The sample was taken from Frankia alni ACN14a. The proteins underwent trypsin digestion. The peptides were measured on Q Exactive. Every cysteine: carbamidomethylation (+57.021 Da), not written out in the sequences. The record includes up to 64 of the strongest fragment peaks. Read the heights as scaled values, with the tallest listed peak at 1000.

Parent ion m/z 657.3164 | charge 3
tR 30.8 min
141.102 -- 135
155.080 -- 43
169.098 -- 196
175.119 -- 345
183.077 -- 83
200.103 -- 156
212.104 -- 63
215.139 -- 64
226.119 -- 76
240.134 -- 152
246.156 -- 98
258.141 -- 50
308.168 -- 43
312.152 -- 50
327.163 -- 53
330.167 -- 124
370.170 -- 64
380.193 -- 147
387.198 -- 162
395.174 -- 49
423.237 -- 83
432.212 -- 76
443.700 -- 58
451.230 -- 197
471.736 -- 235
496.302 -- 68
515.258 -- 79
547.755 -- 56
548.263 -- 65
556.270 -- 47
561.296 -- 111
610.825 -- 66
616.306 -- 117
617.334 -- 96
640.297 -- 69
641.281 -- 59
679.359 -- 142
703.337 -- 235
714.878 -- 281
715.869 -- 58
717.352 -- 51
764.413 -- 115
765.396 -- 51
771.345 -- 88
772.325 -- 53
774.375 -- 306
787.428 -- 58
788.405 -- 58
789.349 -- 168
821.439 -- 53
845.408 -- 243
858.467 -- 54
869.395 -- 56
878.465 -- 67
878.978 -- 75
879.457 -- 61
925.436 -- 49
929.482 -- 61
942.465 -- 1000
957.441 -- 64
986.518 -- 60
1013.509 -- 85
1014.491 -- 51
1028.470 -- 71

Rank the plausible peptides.
1. AQSGSFPGGPAAPAASTQPDR (99%)

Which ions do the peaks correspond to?
int PA-CO (141.102), int PG (155.080), int PA (169.098), y1 (175.119), b2-NH3 (183.077), b2 (200.103), int PGG (212.104), int QP (226.119), int PAA (240.134), y3-NH3 (370.170), int PGGPA (380.193), y3 (387.198), int PGGPAA (451.230), y9++ (471.736), y4 (515.258), int PAASTQ (556.270), y5 (616.306), y6 (703.337), b9-H2O (771.345), b9-NH3 (772.325), y7 (774.375), b9 (789.349), y8 (845.408), y9-NH3 (925.436), y9 (942.465), b11 (957.441), y10 (1013.509), b12 (1028.470)

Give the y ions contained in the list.
y1, y3, y4, y5, y6, y7, y8, y9 and y10.

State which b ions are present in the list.
b2, b9, b11 and b12.

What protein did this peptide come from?
Threonine synthase (thrC, Q0RD96), residues 32 to 52.

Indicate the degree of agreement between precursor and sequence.
The m/z should be 657.3169 in theory, so the error is -0.8 ppm.